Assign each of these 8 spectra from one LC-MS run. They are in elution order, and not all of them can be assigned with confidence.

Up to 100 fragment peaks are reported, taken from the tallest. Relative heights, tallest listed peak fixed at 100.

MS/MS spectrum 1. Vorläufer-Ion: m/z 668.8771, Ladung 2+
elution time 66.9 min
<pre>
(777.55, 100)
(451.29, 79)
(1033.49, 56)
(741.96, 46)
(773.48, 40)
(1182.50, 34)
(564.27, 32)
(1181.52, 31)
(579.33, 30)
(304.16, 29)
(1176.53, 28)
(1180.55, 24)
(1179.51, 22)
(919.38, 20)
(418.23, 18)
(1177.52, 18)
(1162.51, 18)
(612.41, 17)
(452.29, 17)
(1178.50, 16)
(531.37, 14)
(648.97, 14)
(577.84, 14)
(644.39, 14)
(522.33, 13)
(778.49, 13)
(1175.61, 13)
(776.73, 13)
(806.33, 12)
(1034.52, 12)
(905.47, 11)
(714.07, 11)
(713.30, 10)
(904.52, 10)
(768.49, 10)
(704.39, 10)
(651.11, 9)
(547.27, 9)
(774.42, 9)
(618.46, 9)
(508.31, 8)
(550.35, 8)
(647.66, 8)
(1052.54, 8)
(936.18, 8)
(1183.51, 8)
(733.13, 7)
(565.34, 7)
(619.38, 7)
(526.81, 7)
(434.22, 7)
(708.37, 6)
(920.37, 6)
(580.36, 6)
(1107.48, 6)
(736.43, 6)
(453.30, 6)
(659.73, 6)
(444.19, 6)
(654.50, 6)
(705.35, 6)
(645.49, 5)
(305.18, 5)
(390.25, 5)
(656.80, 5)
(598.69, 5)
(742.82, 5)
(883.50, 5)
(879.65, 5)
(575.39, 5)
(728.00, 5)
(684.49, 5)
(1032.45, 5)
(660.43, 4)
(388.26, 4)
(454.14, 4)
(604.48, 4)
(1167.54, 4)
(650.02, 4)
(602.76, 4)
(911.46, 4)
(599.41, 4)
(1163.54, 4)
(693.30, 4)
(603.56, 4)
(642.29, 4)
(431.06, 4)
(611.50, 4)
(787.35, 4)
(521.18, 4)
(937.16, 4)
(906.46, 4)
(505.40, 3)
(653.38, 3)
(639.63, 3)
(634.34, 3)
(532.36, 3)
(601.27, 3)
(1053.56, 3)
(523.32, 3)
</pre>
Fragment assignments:
y2 304.16
y4 564.27
y5 693.30
y6 806.33
y7 919.38
b1 418.23
b2 531.37
b3 644.39
b4 773.48
b5 904.52
b6 1033.49
b7 1162.51
y7-H2O(2+) 451.29
a1 390.25
b2 M+1 532.36
y4 M+1 565.34
b3 M+1 645.49
b4 M+1 774.42
y7 M+1 920.37
b6 M+1 1034.52
b7 M+1 1163.54
What it could be:
1. (+304.21)-LLIEMEQ(+0.98)R, probability 98%
Chemical formula: C52[13C]7H102N12[15N]2O18S
Monoisotopic mass: 1335.7393 Da
Error: +0.3 ppm
Matched intensity: 33%
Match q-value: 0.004
Protein's organism: Homo sapiens

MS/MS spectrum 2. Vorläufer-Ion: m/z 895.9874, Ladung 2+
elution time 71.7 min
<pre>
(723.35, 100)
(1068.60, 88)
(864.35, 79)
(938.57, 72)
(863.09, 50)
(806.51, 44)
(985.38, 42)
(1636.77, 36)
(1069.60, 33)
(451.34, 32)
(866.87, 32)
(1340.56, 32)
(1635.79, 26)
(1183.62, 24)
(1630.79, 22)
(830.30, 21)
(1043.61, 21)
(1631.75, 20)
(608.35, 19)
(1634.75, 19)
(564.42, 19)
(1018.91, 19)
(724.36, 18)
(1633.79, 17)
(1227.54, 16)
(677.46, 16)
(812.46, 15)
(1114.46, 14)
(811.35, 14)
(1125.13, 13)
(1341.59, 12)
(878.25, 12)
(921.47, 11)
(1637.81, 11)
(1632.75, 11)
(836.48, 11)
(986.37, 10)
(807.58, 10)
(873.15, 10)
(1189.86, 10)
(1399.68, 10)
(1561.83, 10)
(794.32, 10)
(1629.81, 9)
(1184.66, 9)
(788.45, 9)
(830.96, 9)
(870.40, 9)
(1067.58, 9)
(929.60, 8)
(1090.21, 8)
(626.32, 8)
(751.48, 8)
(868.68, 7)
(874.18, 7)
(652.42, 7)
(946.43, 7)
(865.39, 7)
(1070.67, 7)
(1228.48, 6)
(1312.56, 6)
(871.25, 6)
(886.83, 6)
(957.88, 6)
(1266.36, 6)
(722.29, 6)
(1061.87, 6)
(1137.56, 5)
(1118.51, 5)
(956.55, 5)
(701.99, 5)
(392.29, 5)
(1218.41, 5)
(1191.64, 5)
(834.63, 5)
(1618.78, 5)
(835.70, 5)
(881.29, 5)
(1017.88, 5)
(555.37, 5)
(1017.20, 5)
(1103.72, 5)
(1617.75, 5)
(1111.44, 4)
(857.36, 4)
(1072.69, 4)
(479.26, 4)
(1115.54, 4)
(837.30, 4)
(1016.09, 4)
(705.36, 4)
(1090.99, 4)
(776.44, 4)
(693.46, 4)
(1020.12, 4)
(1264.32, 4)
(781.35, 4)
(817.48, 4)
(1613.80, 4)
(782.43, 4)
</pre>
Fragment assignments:
y1 451.34
y2 564.42
y3 677.46
y4 806.51
y5 921.47
y6 1068.60
y7 1183.62
y9 1399.68
b1 392.29
b2 479.26
b3 608.35
b4 723.35
b5 870.40
b6 985.38
b7 1114.46
b8 1227.54
b9 1340.56
y4-H2O 788.45
b4-H2O 705.36
b4 M+1 724.36
y4 M+1 807.58
b5 M+1 871.25
b6 M+1 986.37
y6 M+1 1069.60
b7 M+1 1115.54
y7 M+1 1184.66
b8 M+1 1228.48
b9 M+1 1341.59
What it could be:
1. (+304.21)-SSEN(+0.98)FDELLK(+304.21), probability 99%
Chemical formula: C67[13C]14H129N13[15N]4O27
Monoisotopic mass: 1789.9595 Da
Error: +0.4 ppm
Matched intensity: 42%
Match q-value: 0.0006
Protein's organism: Homo sapiens

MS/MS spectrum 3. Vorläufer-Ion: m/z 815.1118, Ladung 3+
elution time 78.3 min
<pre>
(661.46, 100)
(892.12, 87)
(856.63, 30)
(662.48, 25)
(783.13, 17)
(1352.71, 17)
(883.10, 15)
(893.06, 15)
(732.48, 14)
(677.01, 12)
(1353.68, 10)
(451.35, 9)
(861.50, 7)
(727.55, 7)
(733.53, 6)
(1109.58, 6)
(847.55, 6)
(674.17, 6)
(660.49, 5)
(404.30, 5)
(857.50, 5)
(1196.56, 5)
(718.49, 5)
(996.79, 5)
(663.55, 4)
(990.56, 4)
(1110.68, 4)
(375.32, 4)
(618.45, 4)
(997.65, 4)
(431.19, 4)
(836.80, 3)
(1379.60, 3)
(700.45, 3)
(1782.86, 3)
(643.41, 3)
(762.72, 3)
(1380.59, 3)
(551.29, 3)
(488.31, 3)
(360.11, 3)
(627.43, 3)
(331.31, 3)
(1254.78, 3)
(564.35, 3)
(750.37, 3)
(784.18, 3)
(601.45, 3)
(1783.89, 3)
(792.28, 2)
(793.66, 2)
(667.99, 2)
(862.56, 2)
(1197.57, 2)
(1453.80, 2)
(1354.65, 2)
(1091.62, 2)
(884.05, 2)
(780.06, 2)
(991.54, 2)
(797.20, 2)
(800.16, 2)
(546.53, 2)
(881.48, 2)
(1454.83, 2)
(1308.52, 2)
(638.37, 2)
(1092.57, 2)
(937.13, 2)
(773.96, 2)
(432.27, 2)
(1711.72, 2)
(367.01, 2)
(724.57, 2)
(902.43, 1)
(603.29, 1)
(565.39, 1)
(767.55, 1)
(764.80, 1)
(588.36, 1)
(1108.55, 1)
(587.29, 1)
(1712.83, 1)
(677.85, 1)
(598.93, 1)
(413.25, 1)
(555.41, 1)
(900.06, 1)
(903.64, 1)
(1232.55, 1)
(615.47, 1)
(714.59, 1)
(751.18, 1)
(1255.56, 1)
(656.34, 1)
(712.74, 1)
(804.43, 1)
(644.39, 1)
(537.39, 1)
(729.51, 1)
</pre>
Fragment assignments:
y1 451.35
y2 564.35
y3 661.46
y3(2+) 331.31
y4 732.48
y5 861.50
y6 990.56
y7 1091.62
b1 404.30
b2 551.29
b8 1109.58
b9 1196.56
b10(2+) 627.43
b11 1352.71
b11(2+) 677.01
b12 1453.80
b12(2+) 727.55
b14(2+) 856.63
b15 1782.86
b15(2+) 892.12
y3-H2O 643.41
b10-H2O(2+) 618.45
b12-H2O(2+) 718.49
b13-H2O(2+) 783.13
b14-H2O(2+) 847.55
b15-H2O(2+) 883.10
y3-H2O M+1 644.39
y3 M+1 662.48
y4 M+1 733.53
y5 M+1 862.56
y6 M+1 991.54
y7 M+1 1092.57
b8 M+1 1110.68
b9 M+1 1197.57
b11 M+1 1353.68
b12 M+1 1454.83
b15 M+1 1783.89
What it could be:
1. (+304.21)-VFSN(+0.98)GADLSGVTEEAPLK(+304.21), probability 95%
Chemical formula: C96[13C]14H177N21[15N]4O36
Monoisotopic mass: 2442.3139 Da
Error: -0.1 ppm
Matched intensity: 74%
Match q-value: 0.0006
Protein's organism: Homo sapiens

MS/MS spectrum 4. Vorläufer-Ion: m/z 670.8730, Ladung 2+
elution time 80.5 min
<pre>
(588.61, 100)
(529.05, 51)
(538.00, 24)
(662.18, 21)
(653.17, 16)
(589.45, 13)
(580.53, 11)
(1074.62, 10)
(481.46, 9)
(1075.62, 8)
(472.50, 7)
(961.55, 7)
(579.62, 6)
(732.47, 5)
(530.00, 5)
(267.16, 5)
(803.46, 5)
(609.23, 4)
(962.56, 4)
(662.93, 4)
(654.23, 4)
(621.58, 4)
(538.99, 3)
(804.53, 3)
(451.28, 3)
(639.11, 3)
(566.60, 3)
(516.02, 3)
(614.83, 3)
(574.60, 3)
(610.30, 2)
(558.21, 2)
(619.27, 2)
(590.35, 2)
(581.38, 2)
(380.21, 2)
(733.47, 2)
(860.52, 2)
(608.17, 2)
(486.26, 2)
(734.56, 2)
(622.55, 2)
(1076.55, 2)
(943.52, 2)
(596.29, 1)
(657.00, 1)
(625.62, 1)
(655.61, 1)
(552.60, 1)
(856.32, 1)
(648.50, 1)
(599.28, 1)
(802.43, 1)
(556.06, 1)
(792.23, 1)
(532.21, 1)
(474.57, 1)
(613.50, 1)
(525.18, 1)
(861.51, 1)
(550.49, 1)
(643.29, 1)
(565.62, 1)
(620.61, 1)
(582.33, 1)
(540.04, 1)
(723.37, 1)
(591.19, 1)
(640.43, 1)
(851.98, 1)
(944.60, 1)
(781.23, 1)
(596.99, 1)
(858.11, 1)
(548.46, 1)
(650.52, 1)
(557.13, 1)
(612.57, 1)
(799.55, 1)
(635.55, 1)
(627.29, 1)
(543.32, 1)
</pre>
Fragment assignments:
y2 267.16
y3 380.21
y6 609.23
b4 619.27
b5 732.47
b6 803.46
b9 1074.62
y4 or y10-H2O(2+) 481.46
parent-H2O(2+) 662.18
b5 M+1 733.47
b9 M+1 1075.62
What it could be:
1. (+304.21)-GAGELAGTLTF, probability 99%
Chemical formula: C54[13C]7H98N12[15N]2O19
Monoisotopic mass: 1339.7308 Da
Error: +0.5 ppm
Matched intensity: 17%
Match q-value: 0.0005
Protein's organism: Homo sapiens

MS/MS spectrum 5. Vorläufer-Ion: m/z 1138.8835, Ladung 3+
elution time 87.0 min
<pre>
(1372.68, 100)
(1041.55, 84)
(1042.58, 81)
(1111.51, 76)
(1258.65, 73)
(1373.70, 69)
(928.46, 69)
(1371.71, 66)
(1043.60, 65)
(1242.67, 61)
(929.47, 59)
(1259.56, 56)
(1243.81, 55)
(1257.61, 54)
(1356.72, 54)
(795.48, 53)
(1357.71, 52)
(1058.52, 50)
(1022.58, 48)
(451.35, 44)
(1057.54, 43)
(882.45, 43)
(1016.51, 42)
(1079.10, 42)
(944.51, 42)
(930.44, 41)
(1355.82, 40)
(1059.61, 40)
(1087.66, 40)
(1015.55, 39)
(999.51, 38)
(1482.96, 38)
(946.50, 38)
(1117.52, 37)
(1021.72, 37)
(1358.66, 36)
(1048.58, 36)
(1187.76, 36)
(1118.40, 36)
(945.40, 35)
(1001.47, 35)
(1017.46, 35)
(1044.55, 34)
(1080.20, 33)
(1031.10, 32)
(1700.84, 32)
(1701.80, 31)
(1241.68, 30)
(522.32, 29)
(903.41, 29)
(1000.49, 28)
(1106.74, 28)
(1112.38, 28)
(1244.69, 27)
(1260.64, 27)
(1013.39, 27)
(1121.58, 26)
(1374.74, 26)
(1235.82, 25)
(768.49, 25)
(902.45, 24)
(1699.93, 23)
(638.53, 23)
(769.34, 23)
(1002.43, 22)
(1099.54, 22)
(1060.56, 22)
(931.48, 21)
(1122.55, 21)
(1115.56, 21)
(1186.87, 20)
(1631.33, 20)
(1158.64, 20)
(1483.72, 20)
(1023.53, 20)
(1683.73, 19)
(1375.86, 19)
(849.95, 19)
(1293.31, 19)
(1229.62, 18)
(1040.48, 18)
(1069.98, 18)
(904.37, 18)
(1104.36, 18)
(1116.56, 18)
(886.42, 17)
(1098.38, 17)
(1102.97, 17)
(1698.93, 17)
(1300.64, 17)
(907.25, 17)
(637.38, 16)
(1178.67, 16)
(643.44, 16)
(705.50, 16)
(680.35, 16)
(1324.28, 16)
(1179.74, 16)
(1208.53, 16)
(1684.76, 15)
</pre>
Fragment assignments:
y1 451.35
y2 522.32
y3 637.38
y4 768.49
y5 928.46
y6 1041.55
y16(2+) 1021.72
b5 902.45
b8 1257.61
b9 1371.71
b12 1698.93
b12(2+) 849.95
b19(2+) 1186.87
a8 1229.62
b6 or b15(2+) 1015.55
What it could be:
1. (+304.21)-YDATM(+15.99)IEINPMVEDSDGAVLC(+57.02)MDAK(+304.21) isolated at M+2, probability 45%
2. (+304.21)-YDATMIEINPM(+15.99)VEDSDGAVLC(+57.02)MDAK(+304.21) isolated at M+2, probability 35%
3. (+304.21)-YDATMIEINP(+15.99)MVEDSDGAVLC(+57.02)MDAK(+304.21) isolated at M+2, probability 10%
These differ only in where the modification sits.
Protein's organism: Homo sapiens

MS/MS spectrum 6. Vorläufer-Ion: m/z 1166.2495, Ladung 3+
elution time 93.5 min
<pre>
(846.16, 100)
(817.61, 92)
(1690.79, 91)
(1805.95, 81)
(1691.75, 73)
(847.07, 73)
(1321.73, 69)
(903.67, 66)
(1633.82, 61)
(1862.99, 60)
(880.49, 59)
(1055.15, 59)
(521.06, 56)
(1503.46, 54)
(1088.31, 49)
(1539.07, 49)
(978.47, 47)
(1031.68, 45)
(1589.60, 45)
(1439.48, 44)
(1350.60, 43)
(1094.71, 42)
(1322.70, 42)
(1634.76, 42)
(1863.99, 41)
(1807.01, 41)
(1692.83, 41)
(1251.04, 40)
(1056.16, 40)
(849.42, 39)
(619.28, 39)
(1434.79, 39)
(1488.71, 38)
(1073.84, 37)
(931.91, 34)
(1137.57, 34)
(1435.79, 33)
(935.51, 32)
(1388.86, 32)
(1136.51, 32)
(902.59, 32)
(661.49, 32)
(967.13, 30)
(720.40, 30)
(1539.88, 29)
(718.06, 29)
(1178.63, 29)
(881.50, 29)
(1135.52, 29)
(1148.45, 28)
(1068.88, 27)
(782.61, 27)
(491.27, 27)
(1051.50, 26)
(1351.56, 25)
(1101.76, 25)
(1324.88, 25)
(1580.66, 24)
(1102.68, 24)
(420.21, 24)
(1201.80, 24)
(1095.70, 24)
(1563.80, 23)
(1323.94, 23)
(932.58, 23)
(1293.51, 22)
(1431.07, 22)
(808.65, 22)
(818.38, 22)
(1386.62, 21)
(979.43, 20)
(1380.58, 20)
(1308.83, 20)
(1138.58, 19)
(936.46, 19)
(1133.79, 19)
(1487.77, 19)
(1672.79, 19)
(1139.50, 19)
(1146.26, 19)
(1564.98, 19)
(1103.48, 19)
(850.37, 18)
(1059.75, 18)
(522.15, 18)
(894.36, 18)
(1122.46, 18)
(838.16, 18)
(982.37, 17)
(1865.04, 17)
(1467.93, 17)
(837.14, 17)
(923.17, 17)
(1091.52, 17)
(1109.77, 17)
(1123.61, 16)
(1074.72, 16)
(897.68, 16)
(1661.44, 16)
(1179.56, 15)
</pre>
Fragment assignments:
y4 420.21
y5 491.27
y7 619.28
y8 720.40
y9 849.42
y10 978.47
y11 1091.52
y12 1178.63
y13 1293.51
y14 1350.60
y16 1633.82
y16(2+) 817.61
y17 1690.79
y17(2+) 846.16
y18(2+) 902.59
y19(2+) 967.13
y20(2+) 1031.68
y21(2+) 1088.31
y22(2+) 1137.57
y24(2+) 1201.80
y28(2+) 1386.62
b8 1094.71
b11 1321.73
b11(2+) 661.49
b12 1434.79
b12(2+) 718.06
b13 1563.80
b13(2+) 782.61
b15 1805.95
b15(2+) 903.67
b16 1862.99
b16(2+) 931.91
b18(2+) 1073.84
b24(2+) 1388.86
b25(2+) 1439.48
b26(2+) 1467.93
b27(2+) 1503.46
b28(2+) 1539.07
b29(2+) 1589.60
b31(2+) 1661.44
y17-H2O 1672.79
b16-H2O(2+) 923.17
y9 M+1 850.37
y10 M+1 979.43
b8 M+1 1095.70
y12 M+1 1179.56
b11 M+1 1322.70
y14 M+1 1351.56
b12 M+1 1435.79
b13 M+1 1564.98
y16 M+1 1634.76
y17 M+1 1691.75
b15 M+1 1807.01
b16 M+1 1863.99
What it could be:
1. (+304.21)-GFQ(+0.98)SGVGRAGVLEELGPWGDSLEETGAATGSR isolated at M+1, probability 90%
Chemical formula: C144[13C]7H236N40[15N]2O53
Monoisotopic mass: 3494.7238 Da
Matched intensity: 63%
Protein's organism: Homo sapiens

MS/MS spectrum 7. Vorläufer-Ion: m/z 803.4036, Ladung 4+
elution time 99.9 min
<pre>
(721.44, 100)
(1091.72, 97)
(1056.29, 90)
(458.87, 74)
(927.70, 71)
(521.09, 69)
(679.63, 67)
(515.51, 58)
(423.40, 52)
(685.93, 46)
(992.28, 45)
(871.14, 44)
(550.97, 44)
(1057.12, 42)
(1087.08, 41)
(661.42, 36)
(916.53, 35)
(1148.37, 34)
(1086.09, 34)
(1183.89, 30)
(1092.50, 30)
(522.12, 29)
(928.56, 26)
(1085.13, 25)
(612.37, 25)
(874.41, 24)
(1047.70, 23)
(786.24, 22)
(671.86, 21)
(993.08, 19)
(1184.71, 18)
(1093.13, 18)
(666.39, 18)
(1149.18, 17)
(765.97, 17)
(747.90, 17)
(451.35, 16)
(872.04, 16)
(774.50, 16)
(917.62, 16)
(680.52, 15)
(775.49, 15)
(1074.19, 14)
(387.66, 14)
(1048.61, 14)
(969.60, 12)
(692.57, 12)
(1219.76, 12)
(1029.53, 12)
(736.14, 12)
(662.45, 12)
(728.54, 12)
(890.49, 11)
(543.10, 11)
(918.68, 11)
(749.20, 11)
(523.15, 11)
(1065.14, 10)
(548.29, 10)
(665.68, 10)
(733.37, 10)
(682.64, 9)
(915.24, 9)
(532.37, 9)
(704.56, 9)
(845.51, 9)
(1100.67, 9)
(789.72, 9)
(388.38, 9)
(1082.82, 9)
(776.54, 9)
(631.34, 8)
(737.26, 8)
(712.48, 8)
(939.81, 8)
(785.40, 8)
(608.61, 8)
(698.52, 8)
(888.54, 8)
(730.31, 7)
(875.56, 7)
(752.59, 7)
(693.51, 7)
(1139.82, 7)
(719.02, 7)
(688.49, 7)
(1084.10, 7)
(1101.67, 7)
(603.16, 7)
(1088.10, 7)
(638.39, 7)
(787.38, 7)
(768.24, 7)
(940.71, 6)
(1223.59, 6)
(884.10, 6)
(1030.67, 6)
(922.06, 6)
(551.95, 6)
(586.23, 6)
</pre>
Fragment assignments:
y5 603.16
y12(2+) 749.20
y14(2+) 871.14
y15(2+) 927.70
y16(2+) 992.28
y17(2+) 1056.29
y18(2+) 1091.72
y19(2+) 1148.37
y19(3+) 765.97
b3 661.42
b4 774.50
b5 845.51
b6 916.53
b7 1029.53
b8 1100.67
y5-NH3 586.23
a6 888.54
y20(2+) or b18-H2O(2+) 1183.89
b3 M+1 662.45
b6 M+1 917.62
b7 M+1 1030.67
b8 M+1 1101.67
What it could be:
1. (+304.21)-VEQIAAIAQELN(+0.98)ELDYYDSHNVNTR, probability 50%
2. (+304.21)-VEQIAAIAQELNELDYYDSHN(+0.98)VNTR, probability 25%
3. (+304.21)-VEQIAAIAQELNELDYYDSHNVN(+0.98)TR, probability 10%
These differ only in where the modification sits.
Protein's organism: Homo sapiens

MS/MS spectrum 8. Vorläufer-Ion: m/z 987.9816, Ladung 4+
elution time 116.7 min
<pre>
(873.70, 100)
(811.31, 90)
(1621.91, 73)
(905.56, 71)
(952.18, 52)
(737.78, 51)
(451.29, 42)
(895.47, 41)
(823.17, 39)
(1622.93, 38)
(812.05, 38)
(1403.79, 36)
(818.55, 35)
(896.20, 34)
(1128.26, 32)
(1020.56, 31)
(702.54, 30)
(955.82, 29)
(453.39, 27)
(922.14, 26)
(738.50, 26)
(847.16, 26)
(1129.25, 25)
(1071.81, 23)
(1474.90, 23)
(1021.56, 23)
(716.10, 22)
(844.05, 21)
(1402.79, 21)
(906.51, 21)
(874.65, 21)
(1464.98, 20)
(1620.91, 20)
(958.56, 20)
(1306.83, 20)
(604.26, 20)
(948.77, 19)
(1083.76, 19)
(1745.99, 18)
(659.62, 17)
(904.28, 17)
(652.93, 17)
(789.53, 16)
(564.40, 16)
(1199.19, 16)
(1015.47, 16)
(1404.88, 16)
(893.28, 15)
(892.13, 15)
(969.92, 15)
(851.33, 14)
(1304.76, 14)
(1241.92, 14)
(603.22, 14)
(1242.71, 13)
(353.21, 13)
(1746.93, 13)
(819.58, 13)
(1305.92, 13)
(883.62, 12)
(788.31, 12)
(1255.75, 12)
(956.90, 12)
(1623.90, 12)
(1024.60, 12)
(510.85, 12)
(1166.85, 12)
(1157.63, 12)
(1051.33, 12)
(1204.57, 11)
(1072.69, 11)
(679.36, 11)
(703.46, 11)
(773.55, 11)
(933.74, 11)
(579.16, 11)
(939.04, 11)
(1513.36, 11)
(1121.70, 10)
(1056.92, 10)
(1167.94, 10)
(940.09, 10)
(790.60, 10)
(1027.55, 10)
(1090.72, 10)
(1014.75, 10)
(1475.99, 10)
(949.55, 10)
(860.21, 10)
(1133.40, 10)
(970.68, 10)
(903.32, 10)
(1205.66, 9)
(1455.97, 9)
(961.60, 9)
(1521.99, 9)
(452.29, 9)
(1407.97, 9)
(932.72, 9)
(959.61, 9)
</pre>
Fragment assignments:
y1 451.29
y2 564.40
y3 679.36
y6 1020.56
y6(2+) 510.85
y11(2+) 789.53
y12(2+) 847.16
y19(2+) 1241.92
y26(2+) 1621.91
b4 818.55
b7 1090.72
b17(2+) 1128.26
b6-H2O 958.56
y5(2+) or b5(2+) 453.39
y5 or b5 905.56
y24(2+) or b24(2+) 1521.99
y1 M+1 452.29
b4 M+1 819.58
b6-H2O M+1 959.61
y6 M+1 1021.56
What it could be:
1. (+304.21)-LWTLSANDMEDDSMDLIDSDELLDPEDLK(+304.21) isolated at M+2, probability 99%
Chemical formula: C157[13C]14H270N34[15N]4O63S2
Monoisotopic mass: 3945.8884 Da
Matched intensity: 24%
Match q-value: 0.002
Protein's organism: Homo sapiens

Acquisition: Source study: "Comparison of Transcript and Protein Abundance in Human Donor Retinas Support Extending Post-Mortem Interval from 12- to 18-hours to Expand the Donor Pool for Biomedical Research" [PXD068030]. Source organism: Homo sapiens. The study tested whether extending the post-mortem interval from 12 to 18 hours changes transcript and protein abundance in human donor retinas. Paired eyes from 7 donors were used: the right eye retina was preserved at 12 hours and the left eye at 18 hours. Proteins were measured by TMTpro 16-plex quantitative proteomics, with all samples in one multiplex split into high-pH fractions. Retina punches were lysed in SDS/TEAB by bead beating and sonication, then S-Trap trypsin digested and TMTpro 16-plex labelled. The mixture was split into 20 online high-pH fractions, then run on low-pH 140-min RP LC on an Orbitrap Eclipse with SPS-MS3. The peptides come from proteins digested with trypsin. Measured on Orbitrap Eclipse (CID). The fragment scans are low resolution (about ±0.5 m/z).